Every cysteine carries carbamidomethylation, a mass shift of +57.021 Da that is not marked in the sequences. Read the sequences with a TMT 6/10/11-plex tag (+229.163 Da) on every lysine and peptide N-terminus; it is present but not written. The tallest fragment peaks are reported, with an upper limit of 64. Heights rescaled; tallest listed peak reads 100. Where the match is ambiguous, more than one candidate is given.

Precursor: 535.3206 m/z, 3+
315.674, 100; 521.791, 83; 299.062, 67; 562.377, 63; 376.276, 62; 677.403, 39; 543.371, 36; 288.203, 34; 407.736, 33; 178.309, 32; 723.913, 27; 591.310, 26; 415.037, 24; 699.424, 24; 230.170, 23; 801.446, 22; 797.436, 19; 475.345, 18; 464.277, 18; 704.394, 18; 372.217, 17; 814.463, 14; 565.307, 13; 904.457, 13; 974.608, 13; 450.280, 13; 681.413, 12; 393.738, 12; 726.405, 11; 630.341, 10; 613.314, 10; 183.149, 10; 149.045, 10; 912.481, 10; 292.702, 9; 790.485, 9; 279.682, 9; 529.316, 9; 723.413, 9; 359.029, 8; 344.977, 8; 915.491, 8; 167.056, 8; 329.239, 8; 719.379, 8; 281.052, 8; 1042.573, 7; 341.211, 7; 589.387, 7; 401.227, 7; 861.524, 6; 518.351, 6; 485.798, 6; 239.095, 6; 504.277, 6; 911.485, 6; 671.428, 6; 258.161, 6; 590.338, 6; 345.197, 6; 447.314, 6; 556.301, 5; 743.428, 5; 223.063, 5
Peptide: REDLALDSVK
P(correct): 99%
Modified residues: only the fixed ones
Precursor error: +3.3 ppm
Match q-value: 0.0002
Neutral mass: 1602.940 Da
Residues the ladder does not order: R1-E2
Fragment ions:
y1 +K 376.276
y2 +V 475.345
y3 +S 562.377
y4 +D 677.403
y5 +L 790.485
y6 +A 861.524
y7 +L 974.608
b2++ +RE 258.161
b3 +D 630.341
b3++ 315.674
b4 +L 743.428
b4++ 372.217
b5 +A 814.463
b5++ 407.736
b6++ +L 464.277
b7 +D 1042.573
b7++ 521.791
b8++ +S 565.307
b3-NH3 613.314
b4-NH3 726.405
b5-NH3 797.436
b8-H2O++ 556.301
precursor-H2O+++ 529.316
tag ion 230.170

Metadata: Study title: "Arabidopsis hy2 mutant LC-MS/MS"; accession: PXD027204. Species of origin: Arabidopsis thaliana. The sample: strain: Col-4; material: seedlings; genotype: wild type; medium: half-strength Murashige and Skoog, 1% sucrose, agar; fraction: 5. Digest: trypsin. Tandem mass spectra were obtained on Orbitrap Fusion Lumos by means of HCD fragmentation.